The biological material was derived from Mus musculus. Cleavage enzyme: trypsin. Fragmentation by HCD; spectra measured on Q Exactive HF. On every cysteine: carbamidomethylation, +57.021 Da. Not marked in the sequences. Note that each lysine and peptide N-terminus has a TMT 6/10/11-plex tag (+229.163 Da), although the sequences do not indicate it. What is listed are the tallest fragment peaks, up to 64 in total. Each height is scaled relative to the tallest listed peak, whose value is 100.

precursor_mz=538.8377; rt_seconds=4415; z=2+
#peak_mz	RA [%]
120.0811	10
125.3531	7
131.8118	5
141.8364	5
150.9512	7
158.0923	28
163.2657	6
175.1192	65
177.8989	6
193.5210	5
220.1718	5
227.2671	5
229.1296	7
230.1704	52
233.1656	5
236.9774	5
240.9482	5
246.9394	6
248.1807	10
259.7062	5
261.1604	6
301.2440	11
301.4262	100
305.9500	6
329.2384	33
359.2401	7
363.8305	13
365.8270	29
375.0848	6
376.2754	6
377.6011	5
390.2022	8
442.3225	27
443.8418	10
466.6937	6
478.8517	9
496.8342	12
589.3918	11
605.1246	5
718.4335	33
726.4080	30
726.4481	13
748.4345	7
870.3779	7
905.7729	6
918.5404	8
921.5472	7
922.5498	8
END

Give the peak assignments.
y1+ (175.1192), y3+ (359.2401), y6+ (748.4345), b1+ (329.2384), b2+ (442.3225), b3+ (589.3918), b4+ (718.4335), y1-NH3+ (158.0923), y2-NH3+ (229.1296), a1+ (301.2440), int. LFE (390.2022), immonium F (120.0811), whole tag (230.1704)

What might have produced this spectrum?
{"VLFELAR": "high"}

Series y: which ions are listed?
y1, y3 and y6.